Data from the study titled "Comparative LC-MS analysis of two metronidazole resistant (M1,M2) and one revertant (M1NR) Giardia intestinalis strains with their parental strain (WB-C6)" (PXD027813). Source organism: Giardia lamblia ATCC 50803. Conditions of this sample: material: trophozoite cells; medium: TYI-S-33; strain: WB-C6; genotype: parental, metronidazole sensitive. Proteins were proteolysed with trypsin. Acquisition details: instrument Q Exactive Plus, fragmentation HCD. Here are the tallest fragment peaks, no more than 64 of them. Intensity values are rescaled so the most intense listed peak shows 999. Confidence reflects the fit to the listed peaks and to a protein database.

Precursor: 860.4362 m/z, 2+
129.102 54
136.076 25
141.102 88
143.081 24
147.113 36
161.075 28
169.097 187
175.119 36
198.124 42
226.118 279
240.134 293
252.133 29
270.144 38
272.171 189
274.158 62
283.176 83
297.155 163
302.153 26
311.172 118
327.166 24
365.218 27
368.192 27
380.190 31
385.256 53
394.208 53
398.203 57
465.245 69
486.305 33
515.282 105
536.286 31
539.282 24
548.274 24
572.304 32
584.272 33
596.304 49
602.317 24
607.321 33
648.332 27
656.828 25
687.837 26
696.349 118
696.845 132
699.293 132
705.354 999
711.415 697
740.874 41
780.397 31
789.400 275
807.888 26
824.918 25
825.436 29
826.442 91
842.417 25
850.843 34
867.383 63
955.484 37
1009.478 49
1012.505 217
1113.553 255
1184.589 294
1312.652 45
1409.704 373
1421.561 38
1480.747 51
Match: AAPAPQATGEDPQTLPR
Conf.: 99%
Elemental formula: C73H118N22O26; Backbone bonds with an ion: 15 of 16; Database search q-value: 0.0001; Source protein: Ankyrin repeat protein 1 (GL50803_0015410, A0A644F070); Position in protein: 32-48; Protein's organism: Giardia intestinalis; Neutral mass: 1718.858 Da; Stretches of unproven order: P12-Q13
Annotation: 705.354 y13(2+), 711.415 y6, 1409.704 y13, 1184.589 y11, 240.134 b3, 226.118 internal PQ, 789.400 y15(2+), 1113.553 y10, 1012.505 y9, 272.171 y2, 169.097 internal AP, 297.155 internal APQ, 696.845 y13-NH3(2+), 696.349 y13-H2O(2+), 311.172 b4, 826.442 y7, 141.102 internal AP-CO, 283.176 a4, 465.245 internal PAPQA, 398.203 internal PQAT, 385.256 y3, 394.208 internal PAPQ, 1480.747 y14, 1312.652 y12, 198.124 internal PQ-CO, 740.874 y14(2+), 955.484 y8, 175.119 y1, 584.272 internal PQATGE, 486.305 y4, 607.321 b7, 780.397 y15-H2O(2+), 536.286 b6, 368.192 internal APQA, 824.918 y16(2+), 656.828 y12(2+), 548.274 y10-H2O(2+), 327.166 internal PQT, 143.081 b2